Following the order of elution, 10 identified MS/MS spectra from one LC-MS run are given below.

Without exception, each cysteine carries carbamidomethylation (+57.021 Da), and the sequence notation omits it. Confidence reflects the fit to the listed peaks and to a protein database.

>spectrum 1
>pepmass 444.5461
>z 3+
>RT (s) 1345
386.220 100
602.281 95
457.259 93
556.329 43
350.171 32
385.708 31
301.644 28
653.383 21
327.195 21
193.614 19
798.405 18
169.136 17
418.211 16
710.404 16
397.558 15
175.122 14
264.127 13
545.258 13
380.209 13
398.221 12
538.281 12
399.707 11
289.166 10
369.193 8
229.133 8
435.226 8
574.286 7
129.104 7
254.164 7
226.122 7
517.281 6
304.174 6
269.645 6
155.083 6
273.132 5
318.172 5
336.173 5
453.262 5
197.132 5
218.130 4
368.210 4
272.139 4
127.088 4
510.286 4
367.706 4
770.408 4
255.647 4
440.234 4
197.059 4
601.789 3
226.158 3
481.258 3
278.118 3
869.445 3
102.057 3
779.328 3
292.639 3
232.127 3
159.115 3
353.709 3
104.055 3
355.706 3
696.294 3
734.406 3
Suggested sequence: EDDKPETVENR (probable)
Theoretical neutral mass: 1330.6001 Da; Precursor mass error: +12.3 ppm; Precursor neutral mass: 1330.616 Da
Ions assigned: a1 102.057, y1 175.122, y2-NH3 272.139, y2 289.166, y3 418.211, y4 517.281, b6-H2O 696.294

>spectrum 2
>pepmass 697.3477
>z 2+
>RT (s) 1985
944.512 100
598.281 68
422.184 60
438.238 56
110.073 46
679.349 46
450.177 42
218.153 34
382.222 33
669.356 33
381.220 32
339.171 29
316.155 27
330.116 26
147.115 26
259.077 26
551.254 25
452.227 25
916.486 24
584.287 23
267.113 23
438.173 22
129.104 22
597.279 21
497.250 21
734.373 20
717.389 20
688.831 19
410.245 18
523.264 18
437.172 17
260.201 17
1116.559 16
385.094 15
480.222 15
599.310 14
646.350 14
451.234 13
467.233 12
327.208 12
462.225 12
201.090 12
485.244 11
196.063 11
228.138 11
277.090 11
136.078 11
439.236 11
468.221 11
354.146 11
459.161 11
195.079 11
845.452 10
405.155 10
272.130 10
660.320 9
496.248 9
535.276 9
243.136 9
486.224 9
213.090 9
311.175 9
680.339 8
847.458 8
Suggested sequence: [Gln->pyro-Glu]-QSNHPIAQSICR (probable)
Theoretical neutral mass: 1392.6568 Da; Precursor mass error: +17.2 ppm; Precursor neutral mass: 1392.681 Da
Ions assigned: immonium H 110.073, a4 422.184, b4 450.177, y4 535.276, b6 660.320, precursor-NH3^2 688.831, y6 734.373, y7 847.458, y8 944.512
Further peaks fit a co-eluting peptide: EM[Oxidation]AEAQAALDAEK, charge 2, m/z 696.83; its peaks: y1 147.115, b2 277.090, y4 462.225, y6 646.350, y7 717.389, y8 845.452, y9 916.486

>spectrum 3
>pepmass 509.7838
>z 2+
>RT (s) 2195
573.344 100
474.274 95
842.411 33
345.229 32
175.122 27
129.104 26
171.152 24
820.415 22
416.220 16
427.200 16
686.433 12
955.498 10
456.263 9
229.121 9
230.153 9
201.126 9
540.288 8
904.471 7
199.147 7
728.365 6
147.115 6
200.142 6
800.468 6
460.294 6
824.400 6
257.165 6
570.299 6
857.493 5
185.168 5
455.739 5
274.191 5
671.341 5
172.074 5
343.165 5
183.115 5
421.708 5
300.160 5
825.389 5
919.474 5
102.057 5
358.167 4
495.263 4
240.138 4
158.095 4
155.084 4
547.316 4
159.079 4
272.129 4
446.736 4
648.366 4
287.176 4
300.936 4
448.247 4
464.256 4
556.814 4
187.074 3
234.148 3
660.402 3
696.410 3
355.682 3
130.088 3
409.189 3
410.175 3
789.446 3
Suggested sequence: VVGDVLSDSK (probable); or IDELVTEAK with an M+1 precursor (unlikely)
Another sequence also explains some of the peaks.
Theoretical neutral mass: 1017.5342 Da; Precursor mass error: +18.4 ppm; Precursor neutral mass: 1017.553 Da
Ions assigned (top candidate): y1-H2O 129.104, y1-NH3 130.088, y1 147.115, a2 171.152, b2 199.147, y2 234.148, y6 648.366, y8 820.415
Further peaks fit a co-eluting peptide: TKGEPGTGNIVEAVR, charge 3, m/z 509.95; its peaks: y1 175.122, b2 230.153, y2 274.191, b3 287.176, y3 345.229, b4 416.220, y4 474.274, b6 570.299, y5 573.344, b7 671.341, y6 686.433, b8 728.365, y7 800.468, b9 842.411, y8 857.493, b10 955.498

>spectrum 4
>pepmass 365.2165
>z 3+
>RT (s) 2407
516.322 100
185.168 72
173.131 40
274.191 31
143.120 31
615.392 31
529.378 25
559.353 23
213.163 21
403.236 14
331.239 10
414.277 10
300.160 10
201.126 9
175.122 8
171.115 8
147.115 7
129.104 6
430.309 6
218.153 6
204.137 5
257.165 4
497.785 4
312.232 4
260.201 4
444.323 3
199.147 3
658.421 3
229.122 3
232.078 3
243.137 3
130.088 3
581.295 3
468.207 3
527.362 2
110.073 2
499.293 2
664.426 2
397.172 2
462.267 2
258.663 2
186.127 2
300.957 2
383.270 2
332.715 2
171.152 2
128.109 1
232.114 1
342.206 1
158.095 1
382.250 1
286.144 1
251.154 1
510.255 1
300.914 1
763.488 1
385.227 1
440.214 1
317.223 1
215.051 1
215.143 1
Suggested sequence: VACVHIPLGK (probable)
Theoretical neutral mass: 1092.6114 Da; Precursor mass error: +14.9 ppm; Precursor neutral mass: 1092.628 Da
Ions assigned: immonium H 110.073, y1-H2O 129.104, y1-NH3 130.088, a2 143.120, y1 147.115, b2 171.115, y2-H2O 186.127, y2 204.137, y3 317.223, y6^2 332.715, y7^2 382.250, y4 414.277, y8^2 462.267, y9^2 497.785, y5 527.362, y6 664.426, y7 763.488

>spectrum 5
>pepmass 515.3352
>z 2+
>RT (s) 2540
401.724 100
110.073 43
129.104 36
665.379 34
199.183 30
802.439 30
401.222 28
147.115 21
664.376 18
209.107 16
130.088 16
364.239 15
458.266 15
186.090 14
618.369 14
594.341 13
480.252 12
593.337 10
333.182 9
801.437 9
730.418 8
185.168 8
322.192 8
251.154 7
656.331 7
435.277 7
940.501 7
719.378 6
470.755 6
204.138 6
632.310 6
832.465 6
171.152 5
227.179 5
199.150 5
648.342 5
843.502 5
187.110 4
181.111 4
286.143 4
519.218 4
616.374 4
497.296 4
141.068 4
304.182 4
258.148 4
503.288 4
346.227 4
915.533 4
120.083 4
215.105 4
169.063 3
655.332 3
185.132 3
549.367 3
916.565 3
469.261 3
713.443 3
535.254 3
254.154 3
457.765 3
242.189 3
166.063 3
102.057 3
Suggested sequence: LGLKPGFIGK (probable)
Theoretical neutral mass: 1028.6383 Da; Precursor mass error: +17.1 ppm; Precursor neutral mass: 1028.656 Da
Ions assigned: immonium F 120.083, y1-H2O 129.104, y1-NH3 130.088, y1 147.115, y2-NH3 187.110, y2 204.138, y6 618.369, b7 713.443, y9 916.565
Further peaks fit a co-eluting peptide: LLHAIFGEK, charge 2, m/z 514.31; its peaks: b2 227.179, y3 333.182, b3 364.239, b4 435.277, y4 480.252, y5 593.337, y6 664.376, y7 801.437

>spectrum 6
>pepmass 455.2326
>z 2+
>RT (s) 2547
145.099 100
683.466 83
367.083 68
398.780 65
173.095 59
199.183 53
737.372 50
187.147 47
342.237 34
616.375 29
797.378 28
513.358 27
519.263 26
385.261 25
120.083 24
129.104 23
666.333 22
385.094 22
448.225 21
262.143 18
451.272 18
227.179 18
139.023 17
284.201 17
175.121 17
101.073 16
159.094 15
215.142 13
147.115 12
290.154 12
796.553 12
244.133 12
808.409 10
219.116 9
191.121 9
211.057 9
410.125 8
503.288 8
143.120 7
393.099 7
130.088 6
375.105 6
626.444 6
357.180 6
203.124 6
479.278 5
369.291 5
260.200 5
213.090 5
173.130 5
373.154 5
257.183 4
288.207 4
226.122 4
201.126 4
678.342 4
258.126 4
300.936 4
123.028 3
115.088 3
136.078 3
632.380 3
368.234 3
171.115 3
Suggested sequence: TAAFAWDK (confident)
Theoretical neutral mass: 908.4392 Da; Precursor mass error: +12.6 ppm; Precursor neutral mass: 908.451 Da
Ions assigned: immonium F 120.083, y1-H2O 129.104, y1-NH3 130.088, a2 145.099, y1 147.115, immonium W 159.094, b2 173.095, b3-H2O 226.122, b3 244.133, y2 262.143, AAF internal 290.154, AWD internal 373.154, y3 448.225, y4 519.263, y5 666.333, y6 737.372, y7 808.409
Further peaks fit a co-eluting peptide: ILGIKPLR, charge 2, m/z 455.32; its peaks: y1 175.121, b2 227.179, b3 284.201, y2 288.207, y3 385.261, y4 513.358, y5 626.444, y6 683.466, y7 796.553

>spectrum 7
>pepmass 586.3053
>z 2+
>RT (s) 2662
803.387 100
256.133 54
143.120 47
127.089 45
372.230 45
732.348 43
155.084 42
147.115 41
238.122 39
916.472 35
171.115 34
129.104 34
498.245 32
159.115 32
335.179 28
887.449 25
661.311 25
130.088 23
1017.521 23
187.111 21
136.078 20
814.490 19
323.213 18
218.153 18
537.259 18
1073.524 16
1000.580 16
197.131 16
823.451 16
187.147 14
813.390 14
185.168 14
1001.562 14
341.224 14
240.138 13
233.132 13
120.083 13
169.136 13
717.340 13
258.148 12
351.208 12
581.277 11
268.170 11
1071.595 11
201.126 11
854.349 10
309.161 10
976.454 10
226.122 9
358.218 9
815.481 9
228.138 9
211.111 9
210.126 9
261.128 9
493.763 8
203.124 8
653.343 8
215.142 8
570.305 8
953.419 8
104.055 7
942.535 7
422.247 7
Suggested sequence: GPTIAAYYGMK (confident)
Theoretical neutral mass: 1170.5743 Da; Precursor mass error: +18.5 ppm; Precursor neutral mass: 1170.596 Da
Ions assigned: immonium M 104.055, a2 127.089, y1-H2O 129.104, y1-NH3 130.088, immonium Y 136.078, y1 147.115, b2 155.084, TI-CO internal 187.147, TI-H2O internal 197.131, TI internal 215.142, a3 228.138, b3-H2O 238.122, b3 256.133, y2-NH3 261.128, y3 335.179, b4-H2O 351.208, b5-H2O 422.247, y4 498.245, y5 661.311, y6 732.348, y7 803.387, y8 916.472, y9 1017.521

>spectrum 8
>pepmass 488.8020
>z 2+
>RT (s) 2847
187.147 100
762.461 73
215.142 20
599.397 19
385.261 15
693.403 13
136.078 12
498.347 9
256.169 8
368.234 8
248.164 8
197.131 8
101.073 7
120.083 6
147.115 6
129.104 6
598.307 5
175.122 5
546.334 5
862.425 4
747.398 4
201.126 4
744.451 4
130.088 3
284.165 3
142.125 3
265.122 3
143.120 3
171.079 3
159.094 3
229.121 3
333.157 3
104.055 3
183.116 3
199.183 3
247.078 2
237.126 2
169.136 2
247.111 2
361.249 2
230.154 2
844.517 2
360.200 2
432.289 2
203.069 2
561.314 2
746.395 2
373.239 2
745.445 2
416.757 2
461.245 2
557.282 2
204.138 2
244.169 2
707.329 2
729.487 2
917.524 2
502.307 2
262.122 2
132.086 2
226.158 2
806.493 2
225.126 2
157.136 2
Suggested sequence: TIYTIPIR (confident)
Theoretical neutral mass: 975.5753 Da; Precursor mass error: +14.5 ppm; Precursor neutral mass: 975.589 Da
Ions assigned: immonium Y 136.078, y1 175.122, a2 187.147, b2-H2O 197.131, b2 215.142, YT-CO internal 237.126, YT-H2O internal 247.111, YT internal 265.122, b3-H2O 360.200, y3-NH3 368.234, y3 385.261, b4-H2O 461.245, y4 498.347, y5 599.397, y6-H2O 744.451, y6 762.461

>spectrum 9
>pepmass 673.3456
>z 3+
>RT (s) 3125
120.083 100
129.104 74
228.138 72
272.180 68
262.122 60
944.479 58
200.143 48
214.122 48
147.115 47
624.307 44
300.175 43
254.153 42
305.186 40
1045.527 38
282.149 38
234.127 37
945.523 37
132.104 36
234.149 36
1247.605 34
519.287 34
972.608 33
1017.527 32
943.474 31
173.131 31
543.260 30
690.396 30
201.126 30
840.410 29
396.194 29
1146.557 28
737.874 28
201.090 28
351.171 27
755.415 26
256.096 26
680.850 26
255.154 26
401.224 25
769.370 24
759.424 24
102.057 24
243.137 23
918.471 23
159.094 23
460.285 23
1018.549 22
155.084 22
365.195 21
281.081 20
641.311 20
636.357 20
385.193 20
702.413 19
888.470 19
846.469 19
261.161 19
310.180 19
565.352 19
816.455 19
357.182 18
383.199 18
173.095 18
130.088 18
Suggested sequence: VGHAFEQATNFNELKAEL (probable)
Theoretical neutral mass: 2016.9905 Da; Precursor mass error: +12.1 ppm; Precursor neutral mass: 2017.015 Da
Ions assigned: immonium E 102.057, immonium F 120.083, a2 129.104, y1 132.104, y2-H2O 243.137, NEL internal 357.182, b4 365.195, b7^2 385.193, y4 460.285, b6 641.311, y12-NH3^2 680.850, y6 702.413, b7 769.370, y7 816.455, b8 840.410, y8-H2O 945.523

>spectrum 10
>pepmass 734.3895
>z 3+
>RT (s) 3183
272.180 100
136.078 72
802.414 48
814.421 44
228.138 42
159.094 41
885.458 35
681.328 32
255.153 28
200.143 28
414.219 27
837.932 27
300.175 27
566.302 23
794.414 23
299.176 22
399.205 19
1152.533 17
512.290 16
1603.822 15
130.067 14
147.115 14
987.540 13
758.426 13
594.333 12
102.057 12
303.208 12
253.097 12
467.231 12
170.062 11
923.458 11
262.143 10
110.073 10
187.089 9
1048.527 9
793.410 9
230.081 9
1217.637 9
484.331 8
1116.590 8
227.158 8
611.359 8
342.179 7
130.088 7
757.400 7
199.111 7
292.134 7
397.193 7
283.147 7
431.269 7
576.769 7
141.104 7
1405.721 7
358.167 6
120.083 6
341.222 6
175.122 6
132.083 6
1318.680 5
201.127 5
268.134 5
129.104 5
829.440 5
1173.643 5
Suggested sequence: WINIAPTSTTETQFVLHDK (confident)
Theoretical neutral mass: 2200.1164 Da; Precursor mass error: +13.7 ppm; Precursor neutral mass: 2200.147 Da
Ions assigned: immonium E 102.057, immonium H 110.073, immonium F 120.083, y1-H2O 129.104, y1-NH3 130.088, y1 147.115, immonium W 159.094, PT internal 199.111, IN-CO internal 200.143, IN internal 228.138, y2 262.143, a2 272.180, NIA internal 299.176, b2 300.175, INI internal 341.222, b3-NH3 397.193, y3 399.205, b3 414.219, y4 512.290, y5-NH3 594.333, y5 611.359, y6 758.426, y14-H2O^2 793.410, y14^2 802.414, y15^2 837.932, y8 987.540, y9 1116.590, y10 1217.637, y11 1318.680, y12 1405.721, y14 1603.822
Further peaks fit a co-eluting peptide: HDTLVDLENDYAGYYQGVK, charge 3, m/z 734.02; its peaks: b2 253.097, y3 303.208, y4 431.269, b4 467.231, b5 566.302, b6 681.328, y6 757.400, b7 794.414, y7 814.421, y8 885.458, b8 923.458, y9 1048.527, b10 1152.533

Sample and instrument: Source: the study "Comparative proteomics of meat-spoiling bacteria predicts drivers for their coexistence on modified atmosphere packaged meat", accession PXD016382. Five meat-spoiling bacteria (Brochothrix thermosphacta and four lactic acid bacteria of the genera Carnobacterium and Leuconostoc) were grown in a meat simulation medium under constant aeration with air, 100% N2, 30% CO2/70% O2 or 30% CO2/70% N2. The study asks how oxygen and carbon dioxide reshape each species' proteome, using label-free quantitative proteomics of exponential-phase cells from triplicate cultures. Recorded for this sample: material: bacterial cells; medium: meat simulation medium; time: exponential growth phase. The peptides come from proteins digested with trypsin. For these measurements the instrument was Q Exactive HF-X and fragmentation was done by HCD.